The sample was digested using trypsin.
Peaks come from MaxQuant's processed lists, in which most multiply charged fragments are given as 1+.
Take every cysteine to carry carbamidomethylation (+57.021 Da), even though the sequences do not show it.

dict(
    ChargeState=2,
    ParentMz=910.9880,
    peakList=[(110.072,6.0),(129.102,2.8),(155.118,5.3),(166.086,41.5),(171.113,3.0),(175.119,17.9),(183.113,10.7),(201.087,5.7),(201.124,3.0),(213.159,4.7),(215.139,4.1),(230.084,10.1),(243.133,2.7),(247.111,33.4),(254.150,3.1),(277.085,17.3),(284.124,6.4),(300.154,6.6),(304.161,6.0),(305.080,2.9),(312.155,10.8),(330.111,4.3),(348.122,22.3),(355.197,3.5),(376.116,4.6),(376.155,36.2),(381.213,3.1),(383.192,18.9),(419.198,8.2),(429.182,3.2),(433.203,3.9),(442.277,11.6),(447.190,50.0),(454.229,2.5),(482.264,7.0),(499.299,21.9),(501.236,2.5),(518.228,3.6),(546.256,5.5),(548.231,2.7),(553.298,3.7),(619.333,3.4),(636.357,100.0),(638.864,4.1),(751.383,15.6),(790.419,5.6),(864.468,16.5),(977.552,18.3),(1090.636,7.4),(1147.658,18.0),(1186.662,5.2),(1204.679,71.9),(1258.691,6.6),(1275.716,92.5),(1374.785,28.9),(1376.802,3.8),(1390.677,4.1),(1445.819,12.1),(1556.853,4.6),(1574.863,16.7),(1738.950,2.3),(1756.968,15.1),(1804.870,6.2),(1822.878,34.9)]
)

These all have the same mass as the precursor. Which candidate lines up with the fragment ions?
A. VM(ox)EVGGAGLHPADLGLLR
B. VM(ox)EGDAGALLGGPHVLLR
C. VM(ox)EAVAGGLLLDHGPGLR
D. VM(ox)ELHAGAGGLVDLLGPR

C: VM(ox)EAVAGGLLLDHGPGLR. The b and y ion matches total 5 for A, 5 for B, 18 for C and 6 for D.

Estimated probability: 0.99
Assigned peaks: 110.072 -> imm H, 171.113 -> internal-AV, 175.119 -> y1, 183.113 -> b2-CH4SO, 201.087 -> internal-EA, 247.111 -> b2, 277.085 -> internal-M(ox)E, 300.154 -> internal-EAV, 312.155 -> b3-CH4SO, 330.111 -> internal-M(ox)EA-H2O, 348.122 -> internal-M(ox)EA, 376.155 -> b3, 383.192 -> b4-CH4SO, 419.198 -> a4, 429.182 -> b4-H2O, 442.277 -> y4, 447.190 -> b4, 482.264 -> b5-CH4SO, 499.299 -> y5, 546.256 -> b5, 553.298 -> b6-CH4SO, 619.333 -> y6-NH3, 636.357 -> y6, 751.383 -> y7, 864.468 -> y8, 977.552 -> y9, 1090.636 -> y10, 1147.658 -> y11, 1186.662 -> y12-H2O, 1204.679 -> y12, 1258.691 -> y13-NH3, 1275.716 -> y13, 1374.785 -> y14, 1445.819 -> y15, 1556.853 -> y16-H2O, 1574.863 -> y16